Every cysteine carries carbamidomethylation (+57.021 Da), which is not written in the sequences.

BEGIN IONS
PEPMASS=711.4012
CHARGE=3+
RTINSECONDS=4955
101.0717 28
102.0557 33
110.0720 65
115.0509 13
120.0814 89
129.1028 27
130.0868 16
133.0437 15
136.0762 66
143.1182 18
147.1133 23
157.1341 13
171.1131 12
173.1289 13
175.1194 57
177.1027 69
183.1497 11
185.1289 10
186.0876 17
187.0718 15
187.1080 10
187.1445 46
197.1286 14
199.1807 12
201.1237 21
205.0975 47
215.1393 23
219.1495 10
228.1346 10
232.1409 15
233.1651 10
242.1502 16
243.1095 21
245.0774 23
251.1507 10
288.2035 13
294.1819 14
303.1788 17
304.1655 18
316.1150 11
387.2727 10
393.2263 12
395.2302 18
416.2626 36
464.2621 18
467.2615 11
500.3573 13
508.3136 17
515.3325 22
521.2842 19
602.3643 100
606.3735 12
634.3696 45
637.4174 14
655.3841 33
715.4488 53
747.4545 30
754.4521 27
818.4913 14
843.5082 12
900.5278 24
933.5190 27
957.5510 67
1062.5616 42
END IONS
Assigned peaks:
- Imm-Q, 101.0717
- Imm-E, 102.0557
- Imm-H, 110.0720
- int. GG, 115.0509
- int. GI-CO, 143.1182
- int. AI-CO, 157.1341
- int. GI, 171.1131
- int. IS-CO, 173.1289
- y1, 175.1194
- int. AI, 185.1289
- int. GQ, 186.0876
- int. AD, 187.0718
- int. SV, 187.1080
- int. IS, 201.1237
- int. LGG, 228.1346
- int. QI, 242.1502
- int. GGQ, 243.1095
- int. DE, 245.0774
- int. IH, 251.1507
- y2, 303.1788
- int. ADE, 316.1150
- b4, 393.2263
- y3, 416.2626
- b5, 464.2621
- b10++, 467.2615
- y4, 515.3325
- b6, 521.2842
- y5, 602.3643
- a7, 606.3735
- b7, 634.3696
- y6, 715.4488
- b8, 747.4545
- b9, 818.4913
- y7, 843.5082
- y8, 900.5278
- b10, 933.5190
- y9, 957.5510
- b11, 1062.5616
Likeliest peptide: AAIHAGIIADELGGQISVLQR
Reliability: firm, 99%
Chemical formula: C93H158N28O29 | Monoisotopic mass: 2131.1750 Da | Mass error: +3.2 ppm | Share of listed intensity explained: 59% | Backbone bonds with an ion: 17 of 20 | From protein: Discoidin, CUB and LCCL domain-containing protein 1 (DCBLD1, Q8N8Z6) | Location: 202-222 | Residues whose order the peaks leave open: A1-H4

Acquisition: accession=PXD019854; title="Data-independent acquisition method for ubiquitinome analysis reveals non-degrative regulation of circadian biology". In terms of species, the sample is from Homo sapiens. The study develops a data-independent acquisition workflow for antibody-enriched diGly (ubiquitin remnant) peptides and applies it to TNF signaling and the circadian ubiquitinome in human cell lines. Sample details: strain: U2OS; material: cells; treatment: MG132 (proteasome inhibitor); dose: 10 µM; time: 4 h; medium: DMEM with 10% fetal bovine serum; extract: diGly (K-ε-GG) antibody enrichment; fraction: pool P2. The peptides come from proteins digested with trypsin. Setup: Q Exactive, HCD.